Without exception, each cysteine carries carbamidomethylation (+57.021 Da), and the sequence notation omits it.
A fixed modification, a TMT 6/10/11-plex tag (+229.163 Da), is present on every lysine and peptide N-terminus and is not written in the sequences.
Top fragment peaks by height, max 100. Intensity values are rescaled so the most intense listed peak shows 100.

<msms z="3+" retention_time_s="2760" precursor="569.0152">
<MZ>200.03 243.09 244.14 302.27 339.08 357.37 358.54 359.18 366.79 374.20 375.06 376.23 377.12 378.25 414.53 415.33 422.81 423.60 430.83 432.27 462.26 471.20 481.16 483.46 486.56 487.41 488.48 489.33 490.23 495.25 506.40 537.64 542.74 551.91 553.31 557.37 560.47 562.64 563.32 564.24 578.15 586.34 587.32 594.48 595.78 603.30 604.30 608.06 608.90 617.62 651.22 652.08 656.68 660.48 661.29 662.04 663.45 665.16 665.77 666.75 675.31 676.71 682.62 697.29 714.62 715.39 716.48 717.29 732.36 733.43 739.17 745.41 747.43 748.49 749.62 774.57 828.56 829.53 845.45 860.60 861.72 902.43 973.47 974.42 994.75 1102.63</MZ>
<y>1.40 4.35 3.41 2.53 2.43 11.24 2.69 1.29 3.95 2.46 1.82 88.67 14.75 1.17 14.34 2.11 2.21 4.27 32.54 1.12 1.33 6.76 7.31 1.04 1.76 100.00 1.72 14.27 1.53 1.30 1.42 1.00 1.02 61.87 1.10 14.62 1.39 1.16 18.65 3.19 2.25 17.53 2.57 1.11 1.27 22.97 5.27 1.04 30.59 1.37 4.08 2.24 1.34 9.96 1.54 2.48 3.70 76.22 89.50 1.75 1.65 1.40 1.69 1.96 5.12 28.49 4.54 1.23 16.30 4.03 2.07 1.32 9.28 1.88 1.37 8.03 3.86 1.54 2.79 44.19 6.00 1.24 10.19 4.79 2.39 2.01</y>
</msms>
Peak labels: 376.23 y1+, 489.33 y2+, 603.30 y3+, 302.27 y3++, 732.36 y4+, 366.79 y4++, 845.45 y5+, 747.43 b5+, 374.20 b5++, 860.60 b6+, 430.83 b6++, 973.47 b7+, 487.41 b7++, 1102.63 b8+, 551.91 b8++, 608.90 b9++, 665.77 b10++, 586.34 y3-NH3+, 715.39 y4-NH3+, 414.53 y5-H2O++ or y5-NH3++, 563.32 parent-H2O+++, 377.12 y1+ isotope, 490.23 y2+ isotope, 587.32 y3-NH3+ isotope, 604.30 y3+ isotope, 716.48 y4-NH3+ isotope, 733.43 y4+ isotope, 748.49 b5+ isotope, 861.72 b6+ isotope, 974.42 b7+ isotope
Best match: PTTFAIIENLK - 0.99
Modifications: only the fixed ones | Theoretical neutral mass: 1704.0228 Da | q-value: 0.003 | Protein's organism: Homo sapiens

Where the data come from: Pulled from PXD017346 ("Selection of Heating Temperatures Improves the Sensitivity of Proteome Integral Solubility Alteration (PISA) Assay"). The sample under study is from Homo sapiens. The study evaluates how the choice of heating temperatures affects the sensitivity of the proteome integral solubility alteration (PISA) thermal shift assay. Human cell line lysate was treated with a ligand (here 10 mM NAD) or control, heated at selected temperatures (52 and 54 °C), and the soluble fractions were compared by TMT-based quantitative proteomics. Experimental condition: material: cell line lysate. Peptides were produced with trypsin as the protease. Run on Orbitrap Fusion, fragmented with CID. Fragment tolerance: 0.5 m/z.